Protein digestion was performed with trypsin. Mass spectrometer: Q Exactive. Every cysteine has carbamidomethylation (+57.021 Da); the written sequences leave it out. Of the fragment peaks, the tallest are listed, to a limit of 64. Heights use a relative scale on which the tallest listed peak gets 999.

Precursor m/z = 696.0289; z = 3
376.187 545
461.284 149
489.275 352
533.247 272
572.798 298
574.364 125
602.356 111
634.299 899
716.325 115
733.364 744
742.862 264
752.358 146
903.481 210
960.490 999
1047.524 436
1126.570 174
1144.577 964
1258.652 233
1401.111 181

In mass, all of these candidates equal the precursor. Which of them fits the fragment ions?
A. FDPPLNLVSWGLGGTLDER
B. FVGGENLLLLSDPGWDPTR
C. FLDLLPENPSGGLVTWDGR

FLDLLPENPSGGLVTWDGR, labeled C. b and y ions with a match: 0 for A, 1 for B and 13 for C.

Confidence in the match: near certain, 99%
Peak identities: y4 = 533.247 | y5 = 634.299 | y6 = 733.364 | y8 = 903.481 | y9 = 960.490 | y10 = 1047.524 | y11 = 1144.577 | y11++ = 572.798 | y14++ = 742.862 | b3 = 376.187 | b4 = 489.275 | b5 = 602.356 | b10 = 1126.570 | a5 = 574.364